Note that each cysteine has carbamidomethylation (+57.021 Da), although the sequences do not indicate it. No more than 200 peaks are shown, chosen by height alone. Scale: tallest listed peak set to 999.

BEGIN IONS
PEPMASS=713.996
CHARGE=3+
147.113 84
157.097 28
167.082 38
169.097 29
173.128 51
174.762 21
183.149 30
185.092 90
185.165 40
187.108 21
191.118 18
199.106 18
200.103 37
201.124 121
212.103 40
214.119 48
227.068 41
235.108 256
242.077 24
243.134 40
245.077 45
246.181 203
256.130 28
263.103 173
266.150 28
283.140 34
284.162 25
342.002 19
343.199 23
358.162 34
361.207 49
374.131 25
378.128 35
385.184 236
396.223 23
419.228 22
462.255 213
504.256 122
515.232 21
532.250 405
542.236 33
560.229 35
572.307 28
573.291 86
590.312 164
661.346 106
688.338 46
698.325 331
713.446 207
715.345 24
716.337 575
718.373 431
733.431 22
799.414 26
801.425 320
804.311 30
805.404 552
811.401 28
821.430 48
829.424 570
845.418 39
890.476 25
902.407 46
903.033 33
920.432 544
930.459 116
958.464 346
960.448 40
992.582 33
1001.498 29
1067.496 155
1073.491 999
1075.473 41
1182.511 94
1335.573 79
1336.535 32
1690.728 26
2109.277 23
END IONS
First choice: [Acetyl]-ADRFPSLEDFDSGAQTDVK
Confidence in the match: firm, 99%
Modified residues: acetylation on the N-terminus | Elemental formula: C92H138N24O35 | Share of listed intensity explained: 85% | Bond coverage: 15 of 18 | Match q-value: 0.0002 | Order not fixed by the main ion series: A1-R3, P5-S6
Assigned peaks: 147.113 y1 | 246.181 y2 | 361.207 y3 | 462.255 y4 | 590.312 y5 | 661.346 y6 | 718.373 y7 | 805.404 y8 | 920.432 y9 | 1067.496 y10 | 1182.511 y11 | 385.184 b3 | 532.250 b4 | 716.337 b6 | 829.424 b7 | 958.464 b8 | 1073.491 b9 | 1335.573 b11 | 343.199 y3-H2O | 572.307 y5-H2O | 573.291 y5-NH3 | 515.232 b4-NH3 | 698.325 b6-H2O | 811.401 b7-H2O | 504.256 a4 | 688.338 a6 | 801.425 a7 | 157.097 internal PS-CO | 167.082 internal PS-H2O | 173.128 internal SL-CO | 185.092 internal PS | 200.103 internal AQ | 201.124 internal SL | 227.068 internal ED-H2O | 235.108 internal DF-CO | 243.134 internal LE | 245.077 internal ED | 263.103 internal DF | 358.162 internal LED | 378.128 internal DFD

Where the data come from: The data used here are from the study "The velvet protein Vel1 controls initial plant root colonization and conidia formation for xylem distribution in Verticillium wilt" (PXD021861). organism=Verticillium dahliae JR2. Conditions of this sample: strain: JR2; material: mycelium; medium: potato dextrose medium; time: 72 h growth; extract: GFP-Trap affinity pull-down. Enzyme: trypsin. Analysis was carried out on Q Exactive HF. The software merged each recognised isotope cluster into one peak at charge 1.